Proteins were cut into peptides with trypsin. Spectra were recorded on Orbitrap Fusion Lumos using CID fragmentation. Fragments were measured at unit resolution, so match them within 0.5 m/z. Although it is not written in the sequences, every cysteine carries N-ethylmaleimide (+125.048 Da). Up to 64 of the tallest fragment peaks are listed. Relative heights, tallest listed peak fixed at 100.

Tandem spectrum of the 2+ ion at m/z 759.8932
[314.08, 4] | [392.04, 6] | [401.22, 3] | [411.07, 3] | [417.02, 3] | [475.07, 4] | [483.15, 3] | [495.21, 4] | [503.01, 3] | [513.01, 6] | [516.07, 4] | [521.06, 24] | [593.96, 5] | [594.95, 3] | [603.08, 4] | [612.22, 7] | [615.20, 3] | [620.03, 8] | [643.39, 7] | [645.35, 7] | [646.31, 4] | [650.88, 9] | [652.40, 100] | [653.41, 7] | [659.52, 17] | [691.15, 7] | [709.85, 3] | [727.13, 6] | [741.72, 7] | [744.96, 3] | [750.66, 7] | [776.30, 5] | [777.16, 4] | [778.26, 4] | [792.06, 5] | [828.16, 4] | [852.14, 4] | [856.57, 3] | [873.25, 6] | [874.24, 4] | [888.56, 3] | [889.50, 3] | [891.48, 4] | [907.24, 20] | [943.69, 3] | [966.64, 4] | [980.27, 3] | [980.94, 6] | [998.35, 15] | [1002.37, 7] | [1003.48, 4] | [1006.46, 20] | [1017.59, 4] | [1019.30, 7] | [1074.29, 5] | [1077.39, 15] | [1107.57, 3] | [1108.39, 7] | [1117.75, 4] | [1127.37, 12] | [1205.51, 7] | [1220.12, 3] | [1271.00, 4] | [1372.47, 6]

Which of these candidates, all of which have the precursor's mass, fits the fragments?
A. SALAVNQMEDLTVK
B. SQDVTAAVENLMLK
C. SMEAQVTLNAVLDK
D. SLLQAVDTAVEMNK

D, i.e. SLLQAVDTAVEMNK. The matched b and y ions number 2 for A, 4 for B, 5 for C and 19 for D.

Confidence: very high
Assignments:
521.06  y4
1006.46  y9
907.24  y8
659.52  y12²⁺
998.35  b10
1077.39  y10
1127.37  b11
650.88  y12-H2O²⁺
620.03  y5
691.15  y6
612.22  b6
1205.51  y11
392.04  y3
1372.47  b13
314.08  b3
495.21  b5-H2O